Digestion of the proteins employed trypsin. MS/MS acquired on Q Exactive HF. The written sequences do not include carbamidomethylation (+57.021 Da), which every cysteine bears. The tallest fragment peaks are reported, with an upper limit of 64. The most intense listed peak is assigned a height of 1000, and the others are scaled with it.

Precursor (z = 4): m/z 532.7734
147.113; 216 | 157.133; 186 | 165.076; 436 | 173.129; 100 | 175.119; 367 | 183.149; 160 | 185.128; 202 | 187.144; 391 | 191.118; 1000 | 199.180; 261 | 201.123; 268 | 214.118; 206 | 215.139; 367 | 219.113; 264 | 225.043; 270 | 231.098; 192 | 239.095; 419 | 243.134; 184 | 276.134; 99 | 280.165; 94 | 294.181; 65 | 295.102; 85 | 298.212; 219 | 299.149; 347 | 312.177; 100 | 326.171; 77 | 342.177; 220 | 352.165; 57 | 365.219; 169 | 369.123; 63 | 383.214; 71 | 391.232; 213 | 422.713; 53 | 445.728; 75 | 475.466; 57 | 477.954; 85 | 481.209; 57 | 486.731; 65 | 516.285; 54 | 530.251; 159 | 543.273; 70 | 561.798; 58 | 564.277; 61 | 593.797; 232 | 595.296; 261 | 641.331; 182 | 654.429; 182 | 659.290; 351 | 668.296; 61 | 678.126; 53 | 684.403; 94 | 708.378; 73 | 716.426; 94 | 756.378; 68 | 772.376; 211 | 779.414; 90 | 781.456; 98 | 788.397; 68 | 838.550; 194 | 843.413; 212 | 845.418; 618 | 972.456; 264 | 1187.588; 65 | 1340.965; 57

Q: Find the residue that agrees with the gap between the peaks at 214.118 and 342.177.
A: The peaks are 128.059 apart, matching glutamine (Q) with residue mass 128.059.

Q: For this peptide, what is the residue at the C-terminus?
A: That is arginine (R).

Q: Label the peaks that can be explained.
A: 175.119 [y1] | 214.118 [b2] | 312.177 [y2] | 342.177 [b3] | 383.214 [y3] | 486.731 [y8 2+] | 530.251 [y4] | 543.273 [y9 2+] | 561.798 [y10-CH4SO 2+] | 593.797 [y10 2+] | 595.296 [y5-CH4SO] | 659.290 [y5] | 708.378 [y6-CH4SO] | 756.378 [y13-H2O 2+] | 772.376 [y6] | 779.414 [y7-CH4SO] | 843.413 [y7] | 972.456 [y8]

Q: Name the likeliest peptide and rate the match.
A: VNQIGSLTETLEAIEM[Oxidation]AHR
Reliability: 99%

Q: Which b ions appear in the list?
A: b2 and b3.

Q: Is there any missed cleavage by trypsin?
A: Missed cleavages: none.